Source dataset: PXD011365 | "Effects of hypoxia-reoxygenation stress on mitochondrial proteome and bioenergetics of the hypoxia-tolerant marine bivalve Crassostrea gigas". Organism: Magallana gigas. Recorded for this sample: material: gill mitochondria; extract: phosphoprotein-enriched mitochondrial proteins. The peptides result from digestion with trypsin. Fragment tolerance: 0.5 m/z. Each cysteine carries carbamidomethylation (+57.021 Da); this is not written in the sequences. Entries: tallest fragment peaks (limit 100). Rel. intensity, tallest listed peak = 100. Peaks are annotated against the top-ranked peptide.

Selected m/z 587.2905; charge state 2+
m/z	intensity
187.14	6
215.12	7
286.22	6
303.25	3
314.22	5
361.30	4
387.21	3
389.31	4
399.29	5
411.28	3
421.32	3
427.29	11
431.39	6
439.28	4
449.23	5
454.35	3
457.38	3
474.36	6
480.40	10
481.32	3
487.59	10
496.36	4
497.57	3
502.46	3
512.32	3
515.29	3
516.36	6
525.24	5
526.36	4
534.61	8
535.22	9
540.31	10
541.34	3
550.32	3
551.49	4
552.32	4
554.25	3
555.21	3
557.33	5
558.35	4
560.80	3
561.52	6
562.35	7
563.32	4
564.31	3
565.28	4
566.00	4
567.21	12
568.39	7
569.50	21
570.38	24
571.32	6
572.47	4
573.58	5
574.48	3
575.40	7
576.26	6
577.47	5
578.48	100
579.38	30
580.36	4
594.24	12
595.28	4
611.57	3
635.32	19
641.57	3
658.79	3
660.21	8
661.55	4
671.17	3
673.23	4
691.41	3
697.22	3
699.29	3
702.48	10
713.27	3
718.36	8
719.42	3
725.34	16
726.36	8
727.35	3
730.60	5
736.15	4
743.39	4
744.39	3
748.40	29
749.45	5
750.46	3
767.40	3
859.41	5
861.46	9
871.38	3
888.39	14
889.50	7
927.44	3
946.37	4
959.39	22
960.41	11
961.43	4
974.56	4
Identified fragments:
- a(2), 187.14
- b(2), 215.12
- y(2), 303.25
- b(4), 449.23
- y(7)²⁺, 480.40
- b(5)-H2O, 562.35
- prec-H2O²⁺, 578.48
- y(4), 594.24
- y(4)+i, 595.28
- y(5), 725.34
- y(5)+i, 726.36
- b(6), 743.39
- y(6), 888.39
- y(6)+i, 889.50
- y(7), 959.39
- y(7)+i, 960.41
Proposed peptide: TLAYMYQQR
Confidence: 0.99
Elemental formula: C52H80N14O15S
Theoretical neutral mass: 1172.5648 Da
Precursor error: +1.4 ppm
Share of listed intensity explained: 32%
Bond coverage: 6 of 8
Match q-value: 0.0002
Observed mass: 1172.566 Da